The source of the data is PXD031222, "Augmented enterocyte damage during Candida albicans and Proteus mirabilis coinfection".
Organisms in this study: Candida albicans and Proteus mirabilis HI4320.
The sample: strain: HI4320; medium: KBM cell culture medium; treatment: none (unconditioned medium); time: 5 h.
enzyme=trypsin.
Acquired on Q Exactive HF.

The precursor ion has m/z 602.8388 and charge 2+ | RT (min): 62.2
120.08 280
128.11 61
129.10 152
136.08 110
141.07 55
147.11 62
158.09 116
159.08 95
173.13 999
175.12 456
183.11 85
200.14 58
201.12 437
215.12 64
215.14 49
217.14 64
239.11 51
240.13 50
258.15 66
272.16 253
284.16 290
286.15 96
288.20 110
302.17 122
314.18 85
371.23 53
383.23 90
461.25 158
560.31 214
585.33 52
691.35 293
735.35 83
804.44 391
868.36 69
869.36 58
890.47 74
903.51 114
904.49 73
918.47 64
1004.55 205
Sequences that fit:
1) TVTVLMVSAQR (prob. 0.99)
Mods: none
Theoretical neutral mass: 1203.6645 Da
Explained intensity: 69%
Bond coverage: 7 of 10
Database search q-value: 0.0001
Protein match: Heat shock protein 15 (hslR, B4F027)
Residues: 66-76
Organism: Proteus mirabilis
Neutral mass: 1203.663 Da
Order not shown by the fragments: T1-V2, S8-Q10
Matched peaks:
* 141.07 = int SA-H2O
* 158.09 = y1-NH3
* 159.08 = int SA
* 173.13 = a2
* 175.12 = y1
* 183.11 = b2-H2O
* 201.12 = b2
* 240.13 = int VSA-H2O
* 258.15 = int VSA
* 284.16 = b3-H2O
* 286.15 = y2-NH3
* 302.17 = b3
* 383.23 = b4-H2O
* 461.25 = y4
* 560.31 = y5
* 691.35 = y6
* 804.44 = y7
* 903.51 = y8
* 1004.55 = y9